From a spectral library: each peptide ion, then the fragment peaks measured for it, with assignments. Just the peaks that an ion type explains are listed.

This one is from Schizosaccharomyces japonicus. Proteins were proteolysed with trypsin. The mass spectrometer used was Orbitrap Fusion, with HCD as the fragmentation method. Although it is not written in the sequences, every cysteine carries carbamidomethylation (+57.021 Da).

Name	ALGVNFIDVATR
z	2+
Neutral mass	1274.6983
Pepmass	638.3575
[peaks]
(157.133, 132) = a2
(185.128, 97) = b2
(242.150, 227) = b3
(446.271, 135) = y4
(561.298, 384) = y5
(602.333, 74) = b6
(674.384, 556) = y6
(821.452, 321) = y7
(918.474, 130) = y8-NH3
(935.495, 999) = y8
(1091.582, 506) = y10
END
Match confidence: 0.99

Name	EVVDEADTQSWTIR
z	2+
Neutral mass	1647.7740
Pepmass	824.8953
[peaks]
(201.124, 427) = a2
(229.118, 340) = b2
(790.418, 578) = y6
(891.475, 462) = y7
(1006.499, 621) = y8
(1077.527, 999) = y9
(1206.587, 541) = y10
(1321.589, 664) = y11
END
Match confidence: 0.99

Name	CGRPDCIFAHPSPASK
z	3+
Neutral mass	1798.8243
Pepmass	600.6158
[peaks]
(110.070, 192) = imm. H
(234.143, 90) = y2
(362.193, 112) = y7++
(402.234, 232) = y4
(489.267, 94) = y5
(568.310, 97) = y6-H2O
(586.319, 999) = y6
(594.612, 97) = parent-H2O+++
(607.765, 251) = b10++
(608.267, 260) = b10++ isotope
(699.806, 159) = b12++
(723.378, 135) = y7
(746.273, 201) = b6
(783.850, 265) = b14++
(794.414, 160) = y8
(818.360, 124) = b15-H2O++
(818.863, 176) = b15-H2O++ isotope
(827.366, 138) = b15++
(859.353, 265) = b7
(941.484, 101) = y9
(1006.417, 129) = b8
(1049.468, 103) = a9
(1077.460, 553) = b9
(1214.513, 111) = b10
END
Match confidence: 0.99

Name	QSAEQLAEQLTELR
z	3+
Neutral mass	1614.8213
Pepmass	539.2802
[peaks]
(102.055, 94) = imm. E
(175.117, 81) = y1
(201.088, 183) = AE internal
(288.203, 143) = y2
(371.214, 182) = y6-H2O++
(417.243, 220) = y3
(442.233, 87) = AEQL internal
(518.293, 999) = y4
(526.227, 180) = b5-H2O
(544.237, 475) = b5
(631.377, 857) = y5
(639.309, 226) = b6-H2O
(640.297, 222) = b6-NH3
(657.320, 263) = b6
(728.350, 211) = b7
(742.409, 168) = y6-NH3
(759.437, 476) = y6
(870.468, 211) = y7-H2O
(888.478, 555) = y7
(942.491, 105) = y8-NH3
(959.513, 208) = y8
END
Match confidence: 0.99